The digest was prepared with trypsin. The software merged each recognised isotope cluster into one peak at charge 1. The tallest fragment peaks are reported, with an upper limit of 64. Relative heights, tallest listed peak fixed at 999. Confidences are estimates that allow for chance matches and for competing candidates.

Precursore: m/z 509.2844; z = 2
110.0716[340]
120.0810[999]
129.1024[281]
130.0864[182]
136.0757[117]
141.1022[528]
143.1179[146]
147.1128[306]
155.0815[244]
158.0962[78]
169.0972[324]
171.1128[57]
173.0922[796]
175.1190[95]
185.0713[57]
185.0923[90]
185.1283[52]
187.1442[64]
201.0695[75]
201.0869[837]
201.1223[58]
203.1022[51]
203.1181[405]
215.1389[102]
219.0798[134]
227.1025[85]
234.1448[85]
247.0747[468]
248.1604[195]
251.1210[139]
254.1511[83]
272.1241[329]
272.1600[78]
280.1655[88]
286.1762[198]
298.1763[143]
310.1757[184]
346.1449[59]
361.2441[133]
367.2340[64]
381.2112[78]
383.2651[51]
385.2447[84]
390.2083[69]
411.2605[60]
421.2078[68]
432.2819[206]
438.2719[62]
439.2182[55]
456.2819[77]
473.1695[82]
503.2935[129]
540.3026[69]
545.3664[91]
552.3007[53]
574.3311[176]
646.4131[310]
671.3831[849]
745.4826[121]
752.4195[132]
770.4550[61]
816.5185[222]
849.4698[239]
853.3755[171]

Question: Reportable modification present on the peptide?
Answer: No, nothing to report.

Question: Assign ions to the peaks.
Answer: y1 147.11, y2 310.18, y3 439.22, y4 552.30, y6 752.42, y7 849.47, b2 169.10, y1-H2O 129.10, y1-NH3 130.09, y3-H2O 421.21, a2 141.10, Y immonium 136.08

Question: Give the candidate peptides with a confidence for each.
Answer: PAPSLIEYK 99%

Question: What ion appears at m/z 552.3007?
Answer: m/z 552.3007 is due to y4, that is, the last 4 residues (IEYK), charge 1+.

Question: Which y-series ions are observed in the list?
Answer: y1, y2, y3, y4, y6 and y7.

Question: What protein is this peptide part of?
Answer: PRL-1 phosphatase (LOC118271093, A0A2H1W950, Spodoptera frugiperda), residues 8 to 16; number of other genes with the same peptide: 1.

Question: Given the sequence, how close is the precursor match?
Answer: Expected m/z 509.2844; deviation 0.0 ppm.